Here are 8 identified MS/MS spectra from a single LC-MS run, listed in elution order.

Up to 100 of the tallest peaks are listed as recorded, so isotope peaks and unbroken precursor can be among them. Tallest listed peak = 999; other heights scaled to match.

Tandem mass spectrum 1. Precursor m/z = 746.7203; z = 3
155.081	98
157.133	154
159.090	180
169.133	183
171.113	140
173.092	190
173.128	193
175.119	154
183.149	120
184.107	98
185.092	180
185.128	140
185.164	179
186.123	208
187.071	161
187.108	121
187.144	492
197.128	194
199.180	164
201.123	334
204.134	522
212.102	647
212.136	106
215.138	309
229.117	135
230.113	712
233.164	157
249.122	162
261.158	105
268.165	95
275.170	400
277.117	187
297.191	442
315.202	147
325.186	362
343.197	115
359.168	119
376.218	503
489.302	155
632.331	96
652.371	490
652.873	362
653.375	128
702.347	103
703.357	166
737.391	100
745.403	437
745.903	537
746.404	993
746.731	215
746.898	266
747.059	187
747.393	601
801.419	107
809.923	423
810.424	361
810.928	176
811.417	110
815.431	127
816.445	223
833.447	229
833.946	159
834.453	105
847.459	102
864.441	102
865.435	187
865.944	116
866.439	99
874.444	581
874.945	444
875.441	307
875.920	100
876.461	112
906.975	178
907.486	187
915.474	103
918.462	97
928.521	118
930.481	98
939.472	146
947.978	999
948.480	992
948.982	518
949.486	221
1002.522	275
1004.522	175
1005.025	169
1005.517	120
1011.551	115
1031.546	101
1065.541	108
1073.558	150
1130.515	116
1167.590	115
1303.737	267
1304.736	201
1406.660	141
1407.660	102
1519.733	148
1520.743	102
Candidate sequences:
* GATIFEEGEPGDRLYIITAGK at M+1 (confidence 0.90)
Modifications: none
Molecular formula: C100H157N25O33
Cleavages seen: 9 of 20
Matched peaks: y2-H2O (186.12), y2-NH3 (187.11), y2 (204.13), b3-H2O (212.10), b3 (230.11), y3 (275.17), a4 (315.20), b4-H2O (325.19), b4 (343.20), y4 (376.22), y5 (489.30), y12++ (652.37), y12++ isotope (652.87), y12++ 2nd isotope (653.38), y15++ (809.92), y15++ isotope (810.42), y15++ 2nd isotope (810.93), y16-H2O++ (865.44), y16-H2O++ isotope (865.94), y16-H2O++ 2nd isotope (866.44), y16++ (874.44), y16++ isotope (874.95), y16++ 2nd isotope (875.44), y17-NH3++ (939.47), y17++ (947.98), y17++ isotope (948.48), y17++ 2nd isotope (948.98), y17++ 3rd isotope (949.49), y18++ (1004.52), y18++ isotope (1005.03), y12 (1303.74), y12 isotope (1304.74)

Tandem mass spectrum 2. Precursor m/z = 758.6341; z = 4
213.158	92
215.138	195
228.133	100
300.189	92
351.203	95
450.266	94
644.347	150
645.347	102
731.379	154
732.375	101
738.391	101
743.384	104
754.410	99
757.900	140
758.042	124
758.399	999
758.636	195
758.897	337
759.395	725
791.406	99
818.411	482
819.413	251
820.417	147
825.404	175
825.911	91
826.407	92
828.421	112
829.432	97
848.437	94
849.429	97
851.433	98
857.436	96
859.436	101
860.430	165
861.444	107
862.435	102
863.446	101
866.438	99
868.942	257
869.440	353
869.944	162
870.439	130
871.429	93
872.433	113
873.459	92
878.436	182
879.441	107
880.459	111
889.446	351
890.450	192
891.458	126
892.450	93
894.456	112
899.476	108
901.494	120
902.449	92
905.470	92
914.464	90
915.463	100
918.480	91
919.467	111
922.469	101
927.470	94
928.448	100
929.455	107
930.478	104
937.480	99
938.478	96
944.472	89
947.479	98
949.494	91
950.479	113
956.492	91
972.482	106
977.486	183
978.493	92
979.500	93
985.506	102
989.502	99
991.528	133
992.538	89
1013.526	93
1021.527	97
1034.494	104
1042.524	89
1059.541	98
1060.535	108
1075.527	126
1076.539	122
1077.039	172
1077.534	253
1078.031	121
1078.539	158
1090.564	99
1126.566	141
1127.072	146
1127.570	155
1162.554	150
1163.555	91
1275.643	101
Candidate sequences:
* STFNNTIVSITDPHGAVISWASSGHVGFK at M+2 (confidence 0.85)
Modifications: none
Molecular formula: C136H205N37O42
Cleavages seen: 11 of 28
Matched peaks: int. GAV (228.13), int. IVS (300.19), y3 (351.20), y4 (450.27), y6 (644.35), y6 isotope (645.35), y7 (731.38), y8 (818.41), y8 isotope (819.41), y8 2nd isotope (820.42), b8-H2O (859.44), y17-NH3++ (860.43), y17++ (868.94), y17++ isotope (869.44), y17++ 2nd isotope (869.94), y17++ 3rd isotope (870.44), y9-H2O (871.43), y9-H2O isotope (872.43), y9 (889.45), y9 isotope (890.45), y9 2nd isotope (891.46), b10-H2O (1059.54), b10-NH3 (1060.54), y10 (1075.53), y10 isotope (1076.54), y10 2nd isotope (1077.53), y10 3rd isotope (1078.54), y22++ (1126.57), y22++ isotope (1127.07), y22++ 2nd isotope (1127.57), y11 (1162.55), y11 isotope (1163.56), y12 (1275.64)

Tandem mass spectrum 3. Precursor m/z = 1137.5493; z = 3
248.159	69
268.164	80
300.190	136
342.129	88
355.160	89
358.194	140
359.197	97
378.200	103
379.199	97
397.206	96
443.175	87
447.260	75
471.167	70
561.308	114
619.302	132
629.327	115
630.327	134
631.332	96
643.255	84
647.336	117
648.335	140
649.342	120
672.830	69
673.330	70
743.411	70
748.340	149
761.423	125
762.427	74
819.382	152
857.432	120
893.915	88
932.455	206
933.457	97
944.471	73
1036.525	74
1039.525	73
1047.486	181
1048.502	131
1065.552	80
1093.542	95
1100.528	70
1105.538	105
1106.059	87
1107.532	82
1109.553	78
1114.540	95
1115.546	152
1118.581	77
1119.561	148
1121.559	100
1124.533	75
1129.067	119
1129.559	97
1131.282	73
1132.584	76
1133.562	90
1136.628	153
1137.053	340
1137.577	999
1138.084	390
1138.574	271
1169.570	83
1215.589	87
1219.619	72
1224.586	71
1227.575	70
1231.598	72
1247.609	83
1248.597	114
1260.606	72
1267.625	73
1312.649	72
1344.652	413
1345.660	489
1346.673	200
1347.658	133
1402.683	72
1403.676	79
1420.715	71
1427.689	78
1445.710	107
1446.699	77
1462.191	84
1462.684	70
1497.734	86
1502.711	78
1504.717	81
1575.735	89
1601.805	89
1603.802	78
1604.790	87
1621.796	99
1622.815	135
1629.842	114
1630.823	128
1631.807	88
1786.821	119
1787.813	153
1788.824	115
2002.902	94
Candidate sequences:
* EAITATQAAIWHLTN[Deamidated]PDETPSLDLAEGDQATK at M+2 (confidence 0.90)
Modifications: deamidation on N15
Molecular formula: C147H230N38O55
Cleavages seen: 18 of 31
Matched peaks: y2 (248.16), int. PDE (342.13), b4-H2O (397.21), int. PDET (443.18), y4 (447.26), y6 (619.30), b12++ (647.34), y13++ (672.83), y13++ isotope (673.33), y7 (748.34), y8 (819.38), b9 (857.43), y17++ (893.92), y9 (932.46), y9 isotope (933.46), y10 (1047.49), y12 (1247.61), y23-H2O++ (1267.63), y13 (1344.65), y13 isotope (1345.66), y13 2nd isotope (1346.67), y25++ (1347.66), y26-H2O++ (1402.68), y14-H2O (1427.69), y14 (1445.71), y27++ (1462.19), y27++ isotope (1462.68), y28++ (1497.73), y30++ (1604.79), b15 (1622.82), y17 (1786.82), y17 isotope (1787.81), y17 2nd isotope (1788.82), y19 (2002.90)

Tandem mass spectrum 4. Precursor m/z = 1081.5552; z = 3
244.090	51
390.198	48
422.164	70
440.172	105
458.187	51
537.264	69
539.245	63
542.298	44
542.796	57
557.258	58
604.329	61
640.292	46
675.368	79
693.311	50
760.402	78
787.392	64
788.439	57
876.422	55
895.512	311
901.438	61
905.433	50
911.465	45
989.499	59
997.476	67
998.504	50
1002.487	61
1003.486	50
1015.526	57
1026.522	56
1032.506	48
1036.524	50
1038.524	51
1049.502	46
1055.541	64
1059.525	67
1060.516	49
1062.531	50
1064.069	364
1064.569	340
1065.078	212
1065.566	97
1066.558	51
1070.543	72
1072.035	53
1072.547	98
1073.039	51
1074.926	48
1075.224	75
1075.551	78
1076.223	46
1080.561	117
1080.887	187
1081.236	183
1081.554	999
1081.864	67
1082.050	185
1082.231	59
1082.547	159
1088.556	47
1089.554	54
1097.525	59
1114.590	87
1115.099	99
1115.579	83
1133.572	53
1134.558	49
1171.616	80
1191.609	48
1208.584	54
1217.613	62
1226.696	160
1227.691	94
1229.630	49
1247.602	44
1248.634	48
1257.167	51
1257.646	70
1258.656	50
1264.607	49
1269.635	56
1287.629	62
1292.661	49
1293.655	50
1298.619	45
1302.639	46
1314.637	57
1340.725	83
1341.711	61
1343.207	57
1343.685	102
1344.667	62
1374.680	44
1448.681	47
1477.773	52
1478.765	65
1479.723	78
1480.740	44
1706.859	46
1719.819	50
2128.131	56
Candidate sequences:
* SGPSEVTAGDITPPAGVEIHNPDLVIATLNEK at M+1 (confidence 0.90)
Modifications: none
Molecular formula: C141H229N37O50
Cleavages seen: 10 of 31
Matched peaks: int. AGD (244.09), y3 (390.20), b5-H2O (440.17), b5 (458.19), b6-H2O (539.25), b6 (557.26), y5 (604.33), b7-H2O (640.29), y6 (675.37), y7 (788.44), y20-NH3++ (1055.54), y20++ (1064.07), y20++ isotope (1064.57), y20++ 2nd isotope (1065.08), precursor-H2O+++ (1075.22), precursor-H2O+++ isotope (1075.55), b12-H2O (1097.53), y21++ (1114.59), y21++ isotope (1115.10), y24-NH3++ (1248.63), y24++ (1257.17), y25++ (1292.66), y26++ (1343.21)

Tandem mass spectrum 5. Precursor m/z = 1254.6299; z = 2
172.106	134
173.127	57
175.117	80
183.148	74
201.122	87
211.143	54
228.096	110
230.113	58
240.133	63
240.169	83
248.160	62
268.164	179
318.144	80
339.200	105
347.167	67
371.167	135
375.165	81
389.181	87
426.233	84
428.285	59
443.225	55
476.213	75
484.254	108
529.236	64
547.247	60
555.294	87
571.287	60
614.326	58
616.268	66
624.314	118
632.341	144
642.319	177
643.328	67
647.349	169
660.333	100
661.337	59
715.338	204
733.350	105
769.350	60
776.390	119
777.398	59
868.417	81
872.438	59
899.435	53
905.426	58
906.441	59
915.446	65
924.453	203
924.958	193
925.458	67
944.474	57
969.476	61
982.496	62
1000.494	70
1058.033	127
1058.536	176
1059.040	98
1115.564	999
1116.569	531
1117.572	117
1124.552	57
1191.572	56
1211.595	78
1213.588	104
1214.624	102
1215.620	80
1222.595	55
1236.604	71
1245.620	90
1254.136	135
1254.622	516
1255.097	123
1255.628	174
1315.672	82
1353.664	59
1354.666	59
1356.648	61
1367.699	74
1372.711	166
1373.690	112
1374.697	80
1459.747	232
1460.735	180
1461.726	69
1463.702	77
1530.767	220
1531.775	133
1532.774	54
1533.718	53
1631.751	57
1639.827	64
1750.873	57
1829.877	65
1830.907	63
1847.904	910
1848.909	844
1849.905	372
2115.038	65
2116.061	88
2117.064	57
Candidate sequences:
* ASSFPGLPGYASGTVPLEEGGWVTK at M+1 (confidence 0.99)
Modifications: none
Molecular formula: C115H171N27O36
Cleavages seen: 14 of 24
Matched peaks: int. TV-CO (173.13), int. LP-CO (183.15), int. TV (201.12), int. LP (211.14), b3-H2O (228.10), y2 (248.16), int. PGL (268.16), int. PGY (318.14), b4-H2O (375.17), int. SFPG (389.18), int. PGYAS (476.21), b6-H2O (529.24), b6 (547.25), b7-H2O (642.32), b7-H2O isotope (643.33), y6 (647.35), b7 (660.33), b7 isotope (661.34), y7 (776.39), y7 isotope (777.40), y8 (905.43), y18-H2O++ (915.45), y18++ (924.45), y18++ isotope (924.96), y18++ 2nd isotope (925.46), y9-H2O (1000.49), y21++ (1058.03), y21++ isotope (1058.54), y21++ 2nd isotope (1059.04), y10 (1115.56), y10 isotope (1116.57), y10 2nd isotope (1117.57), y11 (1214.62), y11 isotope (1215.62), precursor-NH3++ (1245.62), y12 (1315.67), y13-H2O (1354.67), y13 (1372.71), y14 (1459.75), y15 (1530.77), y15 isotope (1531.78), y15 2nd isotope (1532.77), y17 (1750.87), y18-H2O (1829.88), y18-NH3 (1830.91), y18 (1847.90), y18 isotope (1848.91), y18 2nd isotope (1849.91), y21 (2115.04)

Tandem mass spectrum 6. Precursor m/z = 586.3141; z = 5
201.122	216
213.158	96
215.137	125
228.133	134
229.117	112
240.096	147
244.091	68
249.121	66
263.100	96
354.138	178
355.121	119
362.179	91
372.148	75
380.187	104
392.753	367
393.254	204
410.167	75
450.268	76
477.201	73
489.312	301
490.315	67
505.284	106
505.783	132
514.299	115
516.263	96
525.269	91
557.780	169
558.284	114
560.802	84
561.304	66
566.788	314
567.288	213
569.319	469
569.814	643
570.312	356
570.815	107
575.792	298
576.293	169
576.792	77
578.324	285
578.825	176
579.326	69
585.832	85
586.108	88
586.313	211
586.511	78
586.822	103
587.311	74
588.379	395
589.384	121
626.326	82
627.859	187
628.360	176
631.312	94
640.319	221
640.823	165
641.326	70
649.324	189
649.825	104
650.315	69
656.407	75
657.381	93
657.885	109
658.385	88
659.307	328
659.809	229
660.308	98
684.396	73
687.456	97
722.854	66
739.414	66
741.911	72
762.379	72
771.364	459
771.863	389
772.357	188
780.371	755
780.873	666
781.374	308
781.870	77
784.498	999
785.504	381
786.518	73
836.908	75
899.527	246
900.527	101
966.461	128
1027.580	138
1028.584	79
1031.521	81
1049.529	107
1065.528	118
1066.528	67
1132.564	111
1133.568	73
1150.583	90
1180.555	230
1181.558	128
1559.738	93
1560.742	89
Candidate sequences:
* ELHDVDRLATFFDLVQQDPVVSRVK at M+1 (confidence 0.99)
Modifications: none
Molecular formula: C131H208N36O40
Cleavages seen: 13 of 24
Matched peaks: int. DL-CO (201.12), int. LV (213.16), a2 (215.14), int. VQ (228.13), int. DL (229.12), int. QD (244.09), int. TF (249.12), int. FD (263.10), b3-H2O (362.18), int. QQD (372.15), b3 (380.19), y7++ (392.75), y7++ isotope (393.25), int. FFD (410.17), y8++ (450.27), b4-H2O (477.20), y4 (489.31), y4 isotope (490.32), y9-H2O++ (505.28), y9-NH3++ (505.78), y9++ (514.30), b9-H2O++ (516.26), b9++ (525.27), b10-H2O++ (566.79), b10-H2O++ isotope (567.29), y10-H2O++ (569.32), y10-NH3++ (569.81), y10-NH3++ isotope (570.31), y10-NH3++ 2nd isotope (570.82), b10++ (575.79), b10++ isotope (576.29), b10++ 2nd isotope (576.79), y10++ (578.32), y10++ isotope (578.83), y10++ 2nd isotope (579.33), precursor^5 (586.11), precursor^5 isotope (586.31), precursor^5 2nd isotope (586.51), y5 (588.38), y5 isotope (589.38), y11++ (627.86), y11++ isotope (628.36), b11-H2O++ (640.32), b11-H2O++ isotope (640.82), b11-H2O++ 2nd isotope (641.33), b11++ (649.32), b11++ isotope (649.83), y12++ (684.40), b12++ (722.85), y13++ (741.91), b13-H2O++ (771.36), b13-H2O++ isotope (771.86), b13++ (780.37), b13++ isotope (780.87), b13++ 2nd isotope (781.37), b13++ 3rd isotope (781.87), y7 (784.50), y7 isotope (785.50), b14++ (836.91), y8 (899.53), y8 isotope (900.53), y9 (1027.58), y9 isotope (1028.58), b9-H2O (1031.52), b9 (1049.53), b10-H2O (1132.56), b10-H2O isotope (1133.57), b10 (1150.58), b13 (1559.74), b13 isotope (1560.74)

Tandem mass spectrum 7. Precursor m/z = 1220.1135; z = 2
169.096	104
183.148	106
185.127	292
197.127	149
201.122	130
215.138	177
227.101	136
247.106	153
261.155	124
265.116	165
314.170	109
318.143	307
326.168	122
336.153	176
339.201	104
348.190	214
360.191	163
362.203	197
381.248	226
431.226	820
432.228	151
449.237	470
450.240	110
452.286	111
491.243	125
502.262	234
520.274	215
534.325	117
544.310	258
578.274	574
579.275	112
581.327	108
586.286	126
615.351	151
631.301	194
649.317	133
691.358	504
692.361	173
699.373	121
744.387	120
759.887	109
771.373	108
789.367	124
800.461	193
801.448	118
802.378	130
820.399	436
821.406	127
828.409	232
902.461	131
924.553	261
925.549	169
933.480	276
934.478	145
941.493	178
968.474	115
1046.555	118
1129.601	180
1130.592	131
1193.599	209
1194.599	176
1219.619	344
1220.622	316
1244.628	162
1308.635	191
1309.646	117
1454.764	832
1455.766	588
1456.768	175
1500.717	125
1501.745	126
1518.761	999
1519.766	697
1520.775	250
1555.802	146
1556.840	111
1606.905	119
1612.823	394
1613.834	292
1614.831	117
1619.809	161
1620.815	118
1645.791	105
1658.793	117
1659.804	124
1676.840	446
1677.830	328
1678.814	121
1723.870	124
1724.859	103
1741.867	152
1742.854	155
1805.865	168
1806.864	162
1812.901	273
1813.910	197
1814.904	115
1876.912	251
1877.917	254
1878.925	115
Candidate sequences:
* IAYTIAEGTPIDM[Oxidation]LLELSETNK at M+1 (confidence 0.90)
Modifications: oxidation on M13
Molecular formula: C107H176N24O38S
Cleavages seen: 18 of 21
Matched peaks: b2 (185.13), int. TI-H2O (197.13), int. LS (201.12), int. TI (215.14), int. YT-H2O (247.11), y2 (261.16), int. YT (265.12), int. IAE (314.17), int. AYT-H2O (318.14), int. PID (326.17), int. AYT (336.15), b3 (348.19), y3 (362.20), b4-H2O (431.23), b4-H2O isotope (432.23), b4 (449.24), b4 isotope (450.24), y4 (491.24), b5-H2O (544.31), y5 (578.27), y5 isotope (579.28), int. PIDM[Oxidation]L (586.29), b6-H2O (615.35), y6 (691.36), y6 isotope (692.36), int. PIDM[Oxidation]LL (699.37), b7-H2O (744.39), y13++ (759.89), y7 (820.40), y7 isotope (821.41), b9-H2O (902.46), y8 (933.48), y8 isotope (934.48), y9 (1046.56), y10-CH4SO (1129.60), y10 (1193.60), y10 isotope (1194.60), precursor++ (1219.62), y11-CH4SO (1244.63), y11 (1308.64), y11 isotope (1309.65), y13-CH4SO (1454.76), y13-CH4SO isotope (1455.77), y13-CH4SO 2nd isotope (1456.77), y13-NH3 (1501.75), y13 (1518.76), y13 isotope (1519.77), y13 2nd isotope (1520.78), y14-CH4SO (1555.80), y15-CH4SO (1612.82), y15-CH4SO isotope (1613.83), y15-CH4SO 2nd isotope (1614.83), y14 (1619.81), y14 isotope (1620.82), y15 (1676.84), y15 isotope (1677.83), y16-CH4SO (1741.87), y16 (1805.87), y16 isotope (1806.86), y17-CH4SO (1812.90), y17-CH4SO isotope (1813.91), y17-CH4SO 2nd isotope (1814.90), y17 (1876.91), y17 isotope (1877.92), y17 2nd isotope (1878.93)

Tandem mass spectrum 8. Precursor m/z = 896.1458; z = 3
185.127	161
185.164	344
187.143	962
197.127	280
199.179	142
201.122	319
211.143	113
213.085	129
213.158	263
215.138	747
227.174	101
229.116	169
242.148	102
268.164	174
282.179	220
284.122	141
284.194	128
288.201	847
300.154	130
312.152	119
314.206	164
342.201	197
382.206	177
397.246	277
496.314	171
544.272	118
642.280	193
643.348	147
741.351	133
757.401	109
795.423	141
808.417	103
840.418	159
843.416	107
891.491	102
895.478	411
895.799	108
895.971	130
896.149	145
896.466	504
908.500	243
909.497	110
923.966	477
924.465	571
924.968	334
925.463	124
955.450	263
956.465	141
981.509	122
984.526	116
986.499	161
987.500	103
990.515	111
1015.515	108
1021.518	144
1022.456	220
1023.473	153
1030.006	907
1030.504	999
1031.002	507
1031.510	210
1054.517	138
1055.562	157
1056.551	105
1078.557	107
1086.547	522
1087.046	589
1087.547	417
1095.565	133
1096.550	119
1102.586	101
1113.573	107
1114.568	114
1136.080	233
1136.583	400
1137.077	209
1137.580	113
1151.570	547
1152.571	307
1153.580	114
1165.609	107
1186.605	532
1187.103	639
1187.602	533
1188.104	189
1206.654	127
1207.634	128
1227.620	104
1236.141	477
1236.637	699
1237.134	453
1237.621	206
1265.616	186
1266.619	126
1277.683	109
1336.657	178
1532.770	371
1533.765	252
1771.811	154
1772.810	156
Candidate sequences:
* TIVTVIPDFGERYVSTVLYEDIR at M+1 (confidence 0.99)
Modifications: none
Molecular formula: C123H193N29O38
Cleavages seen: 10 of 22
Matched peaks: int. IV-CO (185.16), a2 (187.14), b2-H2O (197.13), int. VT (201.12), int. IP (211.14), int. PD (213.09), int. IV (213.16), b2 (215.14), int. DI (229.12), y2 (288.20), b3 (314.21), b4-H2O (397.25), b5-H2O (496.31), y12++ (757.40), y6 (808.42), precursor+++ (895.80), y15++ (923.97), y15++ isotope (924.47), y15++ 2nd isotope (924.97), y15++ 3rd isotope (925.46), y8-H2O (990.52), y17++ (1030.01), y17++ isotope (1030.50), y17++ 2nd isotope (1031.00), y17++ 3rd isotope (1031.51), y18++ (1086.55), y18++ isotope (1087.05), y18++ 2nd isotope (1087.55), y9 (1095.57), y19++ (1136.08), y19++ isotope (1136.58), y19++ 2nd isotope (1137.08), y19++ 3rd isotope (1137.58), y20++ (1186.61), y20++ isotope (1187.10), y20++ 2nd isotope (1187.60), y20++ 3rd isotope (1188.10), y21-NH3++ (1227.62), y21++ (1236.14), y21++ isotope (1236.64), y21++ 2nd isotope (1237.13)

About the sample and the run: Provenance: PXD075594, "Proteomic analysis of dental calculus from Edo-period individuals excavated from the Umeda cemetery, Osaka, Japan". Palaeoproteomic analysis of dental calculus from premodern commoners buried in an urban cemetery, used to identify dietary proteins and assess the accessibility of food items. Calculus from each individual was extracted separately, and EDTA and pellet fractions were analysed by LC-MS/MS alongside bone collagen stable isotope analysis. Conditions of this sample: organism: Homo sapiens; material: dental calculus (archaeological). Enzyme used for proteolysis: trypsin. The measurements used Q Exactive Plus as the mass spectrometer and HCD for fragmentation.